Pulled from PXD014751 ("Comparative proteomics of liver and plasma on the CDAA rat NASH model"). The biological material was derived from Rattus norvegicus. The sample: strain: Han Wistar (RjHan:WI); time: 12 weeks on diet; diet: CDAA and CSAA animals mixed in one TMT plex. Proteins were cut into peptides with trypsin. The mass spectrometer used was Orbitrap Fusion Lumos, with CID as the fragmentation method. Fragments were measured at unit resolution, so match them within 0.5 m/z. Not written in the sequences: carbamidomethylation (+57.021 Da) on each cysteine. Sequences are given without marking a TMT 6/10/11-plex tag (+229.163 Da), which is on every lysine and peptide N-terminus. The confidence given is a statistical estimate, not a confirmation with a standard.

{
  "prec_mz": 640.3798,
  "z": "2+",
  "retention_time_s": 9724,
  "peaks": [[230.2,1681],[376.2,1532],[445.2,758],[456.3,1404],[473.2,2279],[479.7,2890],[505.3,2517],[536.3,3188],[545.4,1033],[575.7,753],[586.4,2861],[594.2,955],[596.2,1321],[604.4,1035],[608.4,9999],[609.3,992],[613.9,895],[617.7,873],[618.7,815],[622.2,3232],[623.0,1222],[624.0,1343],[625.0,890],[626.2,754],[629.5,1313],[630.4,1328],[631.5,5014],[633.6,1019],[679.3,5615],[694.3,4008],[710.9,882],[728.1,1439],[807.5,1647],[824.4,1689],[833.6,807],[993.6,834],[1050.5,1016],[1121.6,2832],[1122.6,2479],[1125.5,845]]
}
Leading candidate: GWLGFNK, probability 0.95
Mods: only the fixed ones
Elemental formula: C56[13C]8H96N12[15N]2O13
Monoisotopic mass: 1278.7490 Da
Share of listed intensity explained: 24%
Bond coverage: 4 of 6
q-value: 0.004
Protein match: Superoxide dismutase [Mn], mitochondrial (Sod2, P07895)
Location: 148-154
Taxon: Rattus norvegicus
Neutral mass: 1278.745 Da
Residues whose order the peaks leave open: G4-N6
Peak labels: {"376.2": "y1", "445.2": "a2", "473.2": "b2", "586.4": "b3", "631.5": "p-H2O++", "694.3": "y4", "807.5": "y5", "993.6": "y6"}